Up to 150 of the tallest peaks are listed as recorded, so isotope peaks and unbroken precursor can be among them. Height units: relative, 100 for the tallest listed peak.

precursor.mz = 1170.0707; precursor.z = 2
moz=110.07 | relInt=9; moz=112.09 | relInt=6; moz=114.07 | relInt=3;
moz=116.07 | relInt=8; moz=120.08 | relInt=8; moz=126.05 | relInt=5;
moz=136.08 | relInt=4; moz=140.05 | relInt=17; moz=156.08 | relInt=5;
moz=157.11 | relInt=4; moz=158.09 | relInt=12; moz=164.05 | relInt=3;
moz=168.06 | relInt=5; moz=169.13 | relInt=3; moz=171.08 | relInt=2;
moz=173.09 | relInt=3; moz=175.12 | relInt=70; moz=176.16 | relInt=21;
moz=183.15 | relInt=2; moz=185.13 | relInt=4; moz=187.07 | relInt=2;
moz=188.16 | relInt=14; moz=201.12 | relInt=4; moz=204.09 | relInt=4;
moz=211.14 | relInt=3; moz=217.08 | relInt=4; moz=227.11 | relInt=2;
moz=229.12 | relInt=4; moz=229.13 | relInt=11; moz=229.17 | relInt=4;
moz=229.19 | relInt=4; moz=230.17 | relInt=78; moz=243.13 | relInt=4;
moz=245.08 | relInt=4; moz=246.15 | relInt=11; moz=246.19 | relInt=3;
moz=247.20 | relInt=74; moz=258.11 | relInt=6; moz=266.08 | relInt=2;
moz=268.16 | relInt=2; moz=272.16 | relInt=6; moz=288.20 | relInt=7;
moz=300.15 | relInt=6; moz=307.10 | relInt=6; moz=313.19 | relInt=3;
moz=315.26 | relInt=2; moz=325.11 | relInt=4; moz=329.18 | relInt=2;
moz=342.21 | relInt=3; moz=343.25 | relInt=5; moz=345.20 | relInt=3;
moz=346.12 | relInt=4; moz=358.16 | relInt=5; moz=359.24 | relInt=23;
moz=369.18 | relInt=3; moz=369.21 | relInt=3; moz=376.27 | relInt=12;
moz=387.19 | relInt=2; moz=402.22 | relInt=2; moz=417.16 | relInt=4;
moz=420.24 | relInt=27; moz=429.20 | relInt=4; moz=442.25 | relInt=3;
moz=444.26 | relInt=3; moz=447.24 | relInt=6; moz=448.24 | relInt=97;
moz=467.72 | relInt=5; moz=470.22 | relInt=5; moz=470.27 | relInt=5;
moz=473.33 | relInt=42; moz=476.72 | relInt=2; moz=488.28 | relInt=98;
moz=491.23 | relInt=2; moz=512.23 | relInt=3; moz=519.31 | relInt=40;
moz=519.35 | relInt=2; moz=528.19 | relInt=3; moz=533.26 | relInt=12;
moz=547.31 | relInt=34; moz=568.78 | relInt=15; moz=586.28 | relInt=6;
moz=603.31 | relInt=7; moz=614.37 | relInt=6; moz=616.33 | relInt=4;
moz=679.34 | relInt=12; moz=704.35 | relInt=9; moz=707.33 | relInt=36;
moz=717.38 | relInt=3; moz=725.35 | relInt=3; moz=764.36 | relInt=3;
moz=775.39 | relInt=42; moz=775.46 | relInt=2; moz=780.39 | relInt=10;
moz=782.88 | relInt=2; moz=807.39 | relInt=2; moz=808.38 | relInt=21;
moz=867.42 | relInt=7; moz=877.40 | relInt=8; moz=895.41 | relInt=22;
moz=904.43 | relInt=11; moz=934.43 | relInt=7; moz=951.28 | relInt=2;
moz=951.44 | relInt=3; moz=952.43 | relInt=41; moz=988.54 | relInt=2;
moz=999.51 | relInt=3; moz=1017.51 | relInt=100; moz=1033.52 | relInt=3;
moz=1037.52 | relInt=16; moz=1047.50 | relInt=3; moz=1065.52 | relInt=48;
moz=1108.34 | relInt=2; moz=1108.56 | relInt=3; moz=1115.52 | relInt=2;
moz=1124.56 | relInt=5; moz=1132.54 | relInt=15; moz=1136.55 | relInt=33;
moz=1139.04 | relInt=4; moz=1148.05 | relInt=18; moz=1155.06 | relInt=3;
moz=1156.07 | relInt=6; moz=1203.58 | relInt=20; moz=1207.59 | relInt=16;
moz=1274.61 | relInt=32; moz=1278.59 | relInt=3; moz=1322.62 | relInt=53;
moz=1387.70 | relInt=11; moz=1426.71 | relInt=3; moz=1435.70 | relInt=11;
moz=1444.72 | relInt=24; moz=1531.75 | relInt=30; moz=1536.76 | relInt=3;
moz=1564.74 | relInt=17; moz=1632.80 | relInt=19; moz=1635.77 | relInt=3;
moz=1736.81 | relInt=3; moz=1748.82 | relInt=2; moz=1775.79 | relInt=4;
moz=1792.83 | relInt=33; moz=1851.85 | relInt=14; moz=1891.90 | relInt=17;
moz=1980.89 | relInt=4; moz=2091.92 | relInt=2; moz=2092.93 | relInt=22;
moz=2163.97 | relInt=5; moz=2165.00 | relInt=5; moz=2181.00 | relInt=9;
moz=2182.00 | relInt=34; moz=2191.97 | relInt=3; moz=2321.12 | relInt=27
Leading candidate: (+229.16)-W(+31.99)VC(+57.02)TSGLAADLEATDEIAR
Est. probability: 90%
Mods: a TMT 6/10/11-plex tag on the N-terminus, dioxidation on W1 and carbamidomethylation on C3 | Chemical formula: C96[13C]4H160N25[15N]O36S | Precursor mass error: -1.9 ppm | Intensity explained: 71% | Backbone bonds with an ion: 18 of 18 | Source protein: Urocanate hydratase (NEMVEDRAFT_v1g239590, A7RNH9) | Protein's organism: Nematostella vectensis | Precursor neutral mass: 2338.127 Da
Matched peaks:
  175.12 y1
  246.15 y2
  359.24 y3
  488.28 y4
  603.31 y5
  704.35 y6
  775.39 y7
  904.43 y8
  1017.51 y9
  1132.54 y10
  1203.58 y11
  1274.61 y12
  1387.70 y13
  1444.72 y14
  1531.75 y15
  1632.80 y16
  1792.83 y17
  1891.90 y18
  448.24 b1
  547.31 b2
  707.33 b3
  808.38 b4
  895.41 b5
  952.43 b6
  1065.52 b7
  1136.55 b8
  1207.59 b9
  1322.62 b10
  1435.70 b11
  1564.74 b12
  1635.77 b13
  1851.85 b15
  1980.89 b16
  2165.00 b18
  157.11 y1-H2O
  158.09 y1-NH3
  229.13 y2-NH3
  342.21 y3-NH3
  470.27 y4-H2O
  586.28 y5-NH3
  999.51 y9-H2O
  1115.52 y10-NH3
  1426.71 y14-H2O
  1775.79 y17-NH3
  877.40 b5-H2O
  934.43 b6-H2O
  1047.50 b7-H2O
  420.24 a1
  519.31 a2
  679.34 a3
  780.39 a4
  867.42 a5
  1037.52 a7
  1108.56 a8
  1536.76 a12
  173.09 int. AT
  185.13 int. LA
  187.07 int. AD
  201.12 int. DL-CO
  217.08 int. TD
  229.12 int. DL
  243.13 int. LE
  245.08 int. DE
  258.11 int. AAD
  300.15 int. ADL
  313.19 int. GLAA
  329.18 int. SGLA
  346.12 int. TDE
  358.16 int. DLE
  417.16 int. EATD
  429.20 int. ADLE
  112.09 immonium R-NH3
  230.17 intact tag

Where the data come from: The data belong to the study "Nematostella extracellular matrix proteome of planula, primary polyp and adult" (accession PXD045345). Sample species: Nematostella vectensis. Experimental condition: material: decellularized mesoglea (extracellular matrix). Proteolysis: trypsin. Instrument used: Q Exactive.